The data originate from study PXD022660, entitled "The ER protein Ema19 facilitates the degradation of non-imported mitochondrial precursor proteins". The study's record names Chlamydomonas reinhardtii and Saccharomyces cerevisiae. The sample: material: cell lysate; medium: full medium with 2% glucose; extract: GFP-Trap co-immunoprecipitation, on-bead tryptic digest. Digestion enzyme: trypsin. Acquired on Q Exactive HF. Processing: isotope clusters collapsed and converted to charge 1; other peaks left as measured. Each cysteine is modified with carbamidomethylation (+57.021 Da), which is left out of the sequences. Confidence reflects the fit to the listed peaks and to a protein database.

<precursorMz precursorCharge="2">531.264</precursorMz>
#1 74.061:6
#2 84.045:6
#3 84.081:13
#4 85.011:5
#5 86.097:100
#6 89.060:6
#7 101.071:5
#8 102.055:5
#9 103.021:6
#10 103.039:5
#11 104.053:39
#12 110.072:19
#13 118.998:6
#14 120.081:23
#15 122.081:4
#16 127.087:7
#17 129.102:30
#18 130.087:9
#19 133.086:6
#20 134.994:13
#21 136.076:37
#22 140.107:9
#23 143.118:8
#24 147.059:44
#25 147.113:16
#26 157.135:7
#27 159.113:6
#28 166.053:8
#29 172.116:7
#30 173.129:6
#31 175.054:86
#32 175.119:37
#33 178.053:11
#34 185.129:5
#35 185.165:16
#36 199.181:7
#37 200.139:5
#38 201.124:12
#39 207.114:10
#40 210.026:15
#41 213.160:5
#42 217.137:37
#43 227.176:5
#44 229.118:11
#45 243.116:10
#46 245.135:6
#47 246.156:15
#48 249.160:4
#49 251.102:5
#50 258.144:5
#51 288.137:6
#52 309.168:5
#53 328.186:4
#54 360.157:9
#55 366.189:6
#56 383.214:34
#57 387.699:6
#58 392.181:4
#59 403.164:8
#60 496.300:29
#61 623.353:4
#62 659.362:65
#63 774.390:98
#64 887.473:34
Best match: [Carbamyl]-MIDYLHAR
Probability correct: 90%
Monoisotopic mass: 1060.5124 Da | Source protein: CTP synthase 1 (URA7, P28274) | Location: 260-267 | Organism: Saccharomyces cerevisiae | Observed mass: 1060.513 Da | Stretches of unproven order: none
Peaks accounted for:
86.097 → Imm-L/I
104.053 → Imm-M
110.072 → Imm-H
136.076 → Imm-Y
147.059 → a1
175.054 → b1
175.119 → y1
201.124 → internal ID-CO
229.118 → internal ID
246.156 → y2
288.137 → b2
366.189 → y3-NH3
383.214 → y3
387.699 → y6++
392.181 → internal IDY
403.164 → b3
496.300 → y4
659.362 → y5
774.390 → y6
887.473 → y7